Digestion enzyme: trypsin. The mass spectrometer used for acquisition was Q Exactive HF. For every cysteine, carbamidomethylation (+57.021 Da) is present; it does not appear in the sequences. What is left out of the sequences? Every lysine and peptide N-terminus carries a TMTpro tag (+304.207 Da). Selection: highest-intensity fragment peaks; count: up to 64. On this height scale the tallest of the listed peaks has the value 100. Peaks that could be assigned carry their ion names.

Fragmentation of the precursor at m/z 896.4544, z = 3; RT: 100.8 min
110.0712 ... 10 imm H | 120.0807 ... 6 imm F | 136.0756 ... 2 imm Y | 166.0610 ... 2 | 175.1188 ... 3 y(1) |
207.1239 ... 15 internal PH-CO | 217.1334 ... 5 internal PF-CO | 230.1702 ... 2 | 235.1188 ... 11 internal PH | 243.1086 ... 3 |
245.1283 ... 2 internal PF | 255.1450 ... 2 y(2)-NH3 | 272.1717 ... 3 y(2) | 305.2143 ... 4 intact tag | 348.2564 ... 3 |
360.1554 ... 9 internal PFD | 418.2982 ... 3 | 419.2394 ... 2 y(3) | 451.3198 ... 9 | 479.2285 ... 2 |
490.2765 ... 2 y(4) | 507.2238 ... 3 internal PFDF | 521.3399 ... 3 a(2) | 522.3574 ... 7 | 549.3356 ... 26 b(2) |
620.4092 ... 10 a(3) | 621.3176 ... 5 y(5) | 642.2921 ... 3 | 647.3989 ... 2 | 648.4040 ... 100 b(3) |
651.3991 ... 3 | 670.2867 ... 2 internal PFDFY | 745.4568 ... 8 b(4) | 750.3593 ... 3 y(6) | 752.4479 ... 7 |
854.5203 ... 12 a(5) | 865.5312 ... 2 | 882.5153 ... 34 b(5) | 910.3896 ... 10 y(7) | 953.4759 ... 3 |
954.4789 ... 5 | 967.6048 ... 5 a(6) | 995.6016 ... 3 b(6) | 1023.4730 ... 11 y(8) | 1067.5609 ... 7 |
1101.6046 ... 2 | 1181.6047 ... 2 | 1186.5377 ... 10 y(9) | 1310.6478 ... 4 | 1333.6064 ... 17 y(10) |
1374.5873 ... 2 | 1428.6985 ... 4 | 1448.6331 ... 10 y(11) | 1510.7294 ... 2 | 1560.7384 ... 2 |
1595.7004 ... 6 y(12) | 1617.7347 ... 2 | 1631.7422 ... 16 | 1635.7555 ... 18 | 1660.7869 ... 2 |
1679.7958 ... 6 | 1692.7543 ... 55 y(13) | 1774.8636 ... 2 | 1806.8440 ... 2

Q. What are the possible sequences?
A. PFVPHIPFDFYLCEMAFPR
How sure: 99%
Alternatives: nothing close

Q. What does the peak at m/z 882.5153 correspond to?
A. The peak at m/z 882.5153 is assigned to b(5), which represents the first 5 residues (PFVPH), charge 1+.

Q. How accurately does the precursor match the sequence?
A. Expected m/z 896.4540; deviation +0.5 ppm.

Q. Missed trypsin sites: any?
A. Zero.